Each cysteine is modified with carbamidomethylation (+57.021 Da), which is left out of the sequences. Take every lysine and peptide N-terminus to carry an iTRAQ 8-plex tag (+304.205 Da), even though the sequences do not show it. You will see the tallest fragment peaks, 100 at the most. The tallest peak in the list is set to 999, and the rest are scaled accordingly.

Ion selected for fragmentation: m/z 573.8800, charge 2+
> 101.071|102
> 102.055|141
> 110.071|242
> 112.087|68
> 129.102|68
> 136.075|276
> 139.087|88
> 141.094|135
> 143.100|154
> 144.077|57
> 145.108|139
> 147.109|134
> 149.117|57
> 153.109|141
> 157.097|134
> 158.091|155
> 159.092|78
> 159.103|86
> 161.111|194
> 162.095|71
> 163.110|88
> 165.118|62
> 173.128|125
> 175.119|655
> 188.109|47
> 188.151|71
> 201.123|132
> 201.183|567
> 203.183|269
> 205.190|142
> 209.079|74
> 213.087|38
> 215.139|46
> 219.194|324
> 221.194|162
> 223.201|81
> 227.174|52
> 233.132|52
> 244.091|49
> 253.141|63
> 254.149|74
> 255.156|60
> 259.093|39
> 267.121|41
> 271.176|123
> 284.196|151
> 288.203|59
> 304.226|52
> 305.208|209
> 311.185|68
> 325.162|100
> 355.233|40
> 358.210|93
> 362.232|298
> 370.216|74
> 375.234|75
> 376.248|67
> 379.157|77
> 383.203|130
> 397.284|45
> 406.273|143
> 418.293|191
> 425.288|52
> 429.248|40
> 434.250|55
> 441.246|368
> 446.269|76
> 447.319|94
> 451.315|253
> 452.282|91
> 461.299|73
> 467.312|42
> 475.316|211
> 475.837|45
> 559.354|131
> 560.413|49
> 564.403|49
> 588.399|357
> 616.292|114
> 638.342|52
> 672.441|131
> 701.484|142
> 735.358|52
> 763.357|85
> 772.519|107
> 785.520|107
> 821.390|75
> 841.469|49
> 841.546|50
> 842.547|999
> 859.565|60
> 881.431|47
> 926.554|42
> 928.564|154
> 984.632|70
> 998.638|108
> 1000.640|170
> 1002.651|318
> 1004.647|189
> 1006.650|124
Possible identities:
1) GLLLASIR, probability 99%
Elemental formula: C45[13C]7H95N14[15N]O13; Monoisotopic mass: 1145.7439 Da; Neutral mass: 1145.745 Da
Explained peaks:
112.087 immonium R-NH3
158.091 y1-NH3
175.119 y1
271.176 y2-NH3
288.203 y2
358.210 y3-NH3
362.232 b1
375.234 y3
429.248 y4-NH3
446.269 y4
447.319 a2
475.316 b2
559.354 y5
588.399 b3
672.441 y6
701.484 b4
772.519 b5
785.520 y7
841.546 b6-H2O

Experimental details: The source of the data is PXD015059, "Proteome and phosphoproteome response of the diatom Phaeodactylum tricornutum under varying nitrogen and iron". This sample is of Phaeodactylum tricornutum origin. Recorded for this sample: material: cells. Enzymatic digestion was performed using trypsin. The instrument in this experiment was LTQ Orbitrap Velos.